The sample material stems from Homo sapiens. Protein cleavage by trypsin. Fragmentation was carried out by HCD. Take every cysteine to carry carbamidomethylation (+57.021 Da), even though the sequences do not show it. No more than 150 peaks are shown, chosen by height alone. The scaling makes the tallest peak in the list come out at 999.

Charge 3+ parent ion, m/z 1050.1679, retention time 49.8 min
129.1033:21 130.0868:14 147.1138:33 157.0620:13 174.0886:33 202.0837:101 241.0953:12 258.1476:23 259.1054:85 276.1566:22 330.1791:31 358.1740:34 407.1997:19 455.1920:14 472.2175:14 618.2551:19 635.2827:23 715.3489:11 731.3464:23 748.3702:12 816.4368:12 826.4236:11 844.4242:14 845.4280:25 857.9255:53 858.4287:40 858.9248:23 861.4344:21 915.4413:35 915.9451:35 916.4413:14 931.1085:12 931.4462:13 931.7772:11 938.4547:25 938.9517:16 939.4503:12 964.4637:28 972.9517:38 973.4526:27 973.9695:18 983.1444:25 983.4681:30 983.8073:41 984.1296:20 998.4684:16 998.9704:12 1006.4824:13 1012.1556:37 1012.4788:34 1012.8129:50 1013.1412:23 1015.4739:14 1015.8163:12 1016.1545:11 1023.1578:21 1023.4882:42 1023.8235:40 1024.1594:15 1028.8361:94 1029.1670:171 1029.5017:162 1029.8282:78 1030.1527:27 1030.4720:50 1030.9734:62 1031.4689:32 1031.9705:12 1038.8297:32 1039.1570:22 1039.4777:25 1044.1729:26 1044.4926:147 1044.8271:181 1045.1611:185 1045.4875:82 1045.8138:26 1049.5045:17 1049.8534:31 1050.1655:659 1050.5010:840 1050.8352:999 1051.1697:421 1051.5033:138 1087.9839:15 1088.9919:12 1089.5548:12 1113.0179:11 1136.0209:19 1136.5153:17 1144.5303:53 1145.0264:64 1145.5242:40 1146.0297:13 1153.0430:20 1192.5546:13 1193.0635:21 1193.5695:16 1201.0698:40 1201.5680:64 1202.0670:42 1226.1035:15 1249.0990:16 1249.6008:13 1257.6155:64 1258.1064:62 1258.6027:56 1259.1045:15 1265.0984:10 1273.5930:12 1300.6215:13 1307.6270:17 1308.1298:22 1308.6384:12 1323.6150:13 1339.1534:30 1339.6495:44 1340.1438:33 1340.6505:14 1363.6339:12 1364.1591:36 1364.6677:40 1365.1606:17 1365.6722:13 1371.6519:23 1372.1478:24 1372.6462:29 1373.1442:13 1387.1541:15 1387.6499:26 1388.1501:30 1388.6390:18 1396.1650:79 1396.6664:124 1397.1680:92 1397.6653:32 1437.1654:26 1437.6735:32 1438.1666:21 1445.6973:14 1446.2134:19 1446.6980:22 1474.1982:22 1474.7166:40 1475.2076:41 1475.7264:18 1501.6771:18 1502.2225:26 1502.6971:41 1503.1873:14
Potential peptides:
1) NSGVNYLILDDDDRERPW[+15.9949]EPAAAQMEK | medium, 70%
2) NSGVNYLILDDDDRERPWEPAAAQM[+15.9949]EK | very low, 20%
3) NSGVNYLILDDDDRERP[+15.9949]WEPAAAQMEK | very low, 10%
The site of the modification is ambiguous.
Neutral mass: 3147.482 Da
Matched peaks for the first candidate: y1-H2O (129.1033), y1-NH3 (130.0868), y1 (147.1138), a2 (174.0886), b2 (202.0837), b3-H2O (241.0953), y2-H2O (258.1476), b3 (259.1054), y2 (276.1566), a4 (330.1791), b4 (358.1740), y3 (407.1997), b5-NH3 (455.1920), b5 (472.2175), b6-NH3 (618.2551), b6 (635.2827), y12 2+ (715.3489), b7-NH3 (731.3464), b7 (748.3702), b8-NH3 (844.4242), y8 (845.4280), y14 2+ (857.9255), y14 2+ M+1 (858.4287), y14 2+ M+2 (858.9248), y15 2+ (915.4413), y15 2+ M+1 (915.9451), y15 2+ M+2 (916.4413), b16 2+ (938.4547), b16 2+ M+1 (938.9517), b16 2+ M+2 (939.4503), y16 2+ (972.9517), y16 2+ M+1 (973.4526), y25 3+ (983.1444), y26 3+ (1012.1556), y17 2+ (1030.4720), y17 2+ M+1 (1030.9734), y17 2+ M+2 (1031.4689), y17 2+ M+3 (1031.9705), precursor-H2O 3+ (1044.1729), precursor-NH3 3+ (1044.4926), precursor-NH3 3+ M+1 (1044.8271), precursor-NH3 3+ M+2 (1045.1611), precursor-NH3 3+ M+3 (1045.4875), precursor 3+ (1050.1655), precursor 3+ M+1 (1050.5010), precursor 3+ M+2 (1050.8352), precursor 3+ M+3 (1051.1697), y18 2+ (1087.9839), b10 (1089.5548), y19-NH3 2+ (1136.0209), y19-NH3 2+ M+1 (1136.5153), y19 2+ (1144.5303), y19 2+ M+1 (1145.0264), y19 2+ M+2 (1145.5242), y19 2+ M+3 (1146.0297), b20-NH3 2+ (1192.5546), b20-NH3 2+ M+1 (1193.0635), b20-NH3 2+ M+2 (1193.5695), b20 2+ (1201.0698), b20 2+ M+1 (1201.5680), b20 2+ M+2 (1202.0670), y21-NH3 2+ (1249.0990), y21-NH3 2+ M+1 (1249.6008), y21 2+ (1257.6155), y21 2+ M+1 (1258.1064), y21 2+ M+2 (1258.6027), y21 2+ M+3 (1259.1045), y11 (1273.5930), b23 2+ (1307.6270), b23 2+ M+1 (1308.1298), b23 2+ M+2 (1308.6384), y22 2+ (1339.1534), y22 2+ M+1 (1339.6495), y22 2+ M+2 (1340.1438), y22 2+ M+3 (1340.6505), b24 2+ (1371.6519), b24 2+ M+1 (1372.1478), b24 2+ M+2 (1372.6462), b24 2+ M+3 (1373.1442), y23-H2O 2+ (1387.1541), y23-H2O 2+ M+1 (1387.6499), y23-H2O 2+ M+2 (1388.1501), y23 2+ (1396.1650), y23 2+ M+1 (1396.6664), y23 2+ M+2 (1397.1680), y23 2+ M+3 (1397.6653), b25 2+ (1437.1654), b25 2+ M+1 (1437.6735), b25 2+ M+2 (1438.1666), y24 2+ (1445.6973), y25 2+ (1474.1982), b26 2+ (1501.6771)